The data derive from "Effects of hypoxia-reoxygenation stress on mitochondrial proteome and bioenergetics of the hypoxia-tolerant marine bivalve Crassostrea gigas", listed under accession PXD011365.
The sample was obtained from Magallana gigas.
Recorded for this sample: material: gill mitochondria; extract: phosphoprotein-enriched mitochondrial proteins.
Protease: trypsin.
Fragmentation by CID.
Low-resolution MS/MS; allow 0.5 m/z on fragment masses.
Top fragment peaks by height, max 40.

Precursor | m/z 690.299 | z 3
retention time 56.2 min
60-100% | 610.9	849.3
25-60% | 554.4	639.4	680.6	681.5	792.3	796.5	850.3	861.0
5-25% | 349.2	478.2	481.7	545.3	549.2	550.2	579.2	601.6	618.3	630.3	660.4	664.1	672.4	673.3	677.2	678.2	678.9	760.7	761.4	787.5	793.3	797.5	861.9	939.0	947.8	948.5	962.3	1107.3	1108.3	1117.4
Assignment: RFDC(cam)PSESGALGDQAEC(pam)R (fair)
Matched peaks: y2 349.2 | y3 478.2 | y4 549.2 | y5 677.2 | y6 792.3 | y7 849.3 | b4 579.2 | b10 1107.3 | b10++ 554.4 | b11++ 610.9 | b12++ 639.4 | b14++ 760.7 | b15++ 796.5 | b16++ 861.0 | b10-H2O++ 545.3 | b12-H2O++ 630.3 | b15-H2O++ 787.5 | b17-H2O++ 939.0 | b17++ or y17-H2O++ 947.8 | y8 or b8-NH3 962.3 | y4 M+1 550.2 | y6 M+1 793.3 | y7 M+1 850.3 | b10 M+1 1108.3